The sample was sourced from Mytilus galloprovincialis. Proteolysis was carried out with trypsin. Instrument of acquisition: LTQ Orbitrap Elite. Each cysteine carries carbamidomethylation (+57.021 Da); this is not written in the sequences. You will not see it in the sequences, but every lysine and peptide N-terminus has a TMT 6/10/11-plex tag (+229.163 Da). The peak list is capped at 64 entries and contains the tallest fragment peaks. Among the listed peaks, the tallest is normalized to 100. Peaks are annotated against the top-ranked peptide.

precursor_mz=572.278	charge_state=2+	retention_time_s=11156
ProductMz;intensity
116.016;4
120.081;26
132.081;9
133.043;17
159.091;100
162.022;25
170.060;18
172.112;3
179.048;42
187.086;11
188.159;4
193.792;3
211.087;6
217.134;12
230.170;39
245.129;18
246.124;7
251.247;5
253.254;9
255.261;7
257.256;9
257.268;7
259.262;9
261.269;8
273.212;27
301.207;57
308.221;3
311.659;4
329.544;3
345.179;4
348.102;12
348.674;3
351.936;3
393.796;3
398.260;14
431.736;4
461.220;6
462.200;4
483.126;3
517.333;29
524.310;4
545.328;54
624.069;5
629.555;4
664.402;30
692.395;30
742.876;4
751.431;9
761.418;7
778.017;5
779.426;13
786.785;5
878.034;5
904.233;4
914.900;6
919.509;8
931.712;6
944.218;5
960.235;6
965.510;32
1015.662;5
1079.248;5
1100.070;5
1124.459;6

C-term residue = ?
Cysteine [C].

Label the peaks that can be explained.
y1 +C (179.048), b1 +A (301.207), b2 +P (398.260), b3 +F (545.328), b4 +F (692.395), b5 +S (779.426), b6 +W (965.510), b5-H2O (761.418), a1 (273.212), a3 (517.333), a4 (664.402), a5 (751.431), int PF-CO (217.134), int PF (245.129), imm F (120.081), imm C(cam) (133.043), imm W (159.091), whole tag (230.170)

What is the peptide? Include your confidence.
APFFSWC
Assignment confidence: confident, 98%

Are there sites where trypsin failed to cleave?
Missed cleavages: none.